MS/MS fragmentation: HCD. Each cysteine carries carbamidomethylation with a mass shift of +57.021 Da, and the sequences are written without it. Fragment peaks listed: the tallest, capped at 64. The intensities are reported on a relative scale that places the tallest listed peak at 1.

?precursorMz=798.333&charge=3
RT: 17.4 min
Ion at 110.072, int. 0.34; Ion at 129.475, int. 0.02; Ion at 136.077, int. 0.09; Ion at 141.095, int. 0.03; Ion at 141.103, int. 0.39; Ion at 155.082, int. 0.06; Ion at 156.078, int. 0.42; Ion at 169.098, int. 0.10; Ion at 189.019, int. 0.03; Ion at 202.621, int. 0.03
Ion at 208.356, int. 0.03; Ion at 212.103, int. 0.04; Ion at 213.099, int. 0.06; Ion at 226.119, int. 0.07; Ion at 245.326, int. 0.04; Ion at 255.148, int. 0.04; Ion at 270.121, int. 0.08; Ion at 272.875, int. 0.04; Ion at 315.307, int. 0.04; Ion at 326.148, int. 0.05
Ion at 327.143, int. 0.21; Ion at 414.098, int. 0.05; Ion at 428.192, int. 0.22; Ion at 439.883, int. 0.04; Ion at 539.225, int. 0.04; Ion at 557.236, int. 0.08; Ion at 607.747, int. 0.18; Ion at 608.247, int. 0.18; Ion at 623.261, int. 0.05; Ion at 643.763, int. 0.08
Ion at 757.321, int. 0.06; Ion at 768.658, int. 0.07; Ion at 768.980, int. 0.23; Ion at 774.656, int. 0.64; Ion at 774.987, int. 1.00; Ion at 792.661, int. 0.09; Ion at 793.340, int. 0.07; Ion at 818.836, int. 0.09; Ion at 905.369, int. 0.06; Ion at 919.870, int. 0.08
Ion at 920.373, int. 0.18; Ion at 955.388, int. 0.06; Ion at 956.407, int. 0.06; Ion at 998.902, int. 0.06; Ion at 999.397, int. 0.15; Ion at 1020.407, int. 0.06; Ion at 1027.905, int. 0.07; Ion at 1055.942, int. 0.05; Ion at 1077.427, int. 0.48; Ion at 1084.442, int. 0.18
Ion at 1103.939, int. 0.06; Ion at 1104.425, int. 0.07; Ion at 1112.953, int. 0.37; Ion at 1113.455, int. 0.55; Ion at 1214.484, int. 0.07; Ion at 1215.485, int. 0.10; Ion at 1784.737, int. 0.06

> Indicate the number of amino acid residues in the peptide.
Peptide length = 26 residues.

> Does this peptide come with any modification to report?
Yes - deamidation on N17.

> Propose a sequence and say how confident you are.
APGGGGSASDSTYAHGN(+0.98)GYQETGGGH
Confidence in the match: very high
Also possible: none close

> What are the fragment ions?
110.072	H immonium
136.077	Y immonium
141.103	a(2)
155.082	internal PG
156.078	y(1)
169.098	b(2)
212.103	internal PGG
213.099	y(2)
226.119	b(3)
270.121	y(3)
326.148	internal PGGGG
327.143	y(4)
428.192	y(5)
539.225	y(11)++
557.236	y(6)
607.747	y(12)++
608.247	y(12)++ M+1
757.321	b(10)
774.656	y(25)+++
774.987	y(25)+++ M+1
792.661	p-NH3+++
818.836	y(16)++
905.369	y(9)
919.870	y(18)++
955.388	y(19)++
998.902	y(20)++
999.397	y(20)++ M+1
1020.407	y(10)
1077.427	y(11)
1084.442	y(23)++
1103.939	y(24)-H2O++
1104.425	y(24)-NH3++
1112.953	y(24)++
1113.455	y(24)++ M+1
1214.484	y(12)
1215.485	y(12) M+1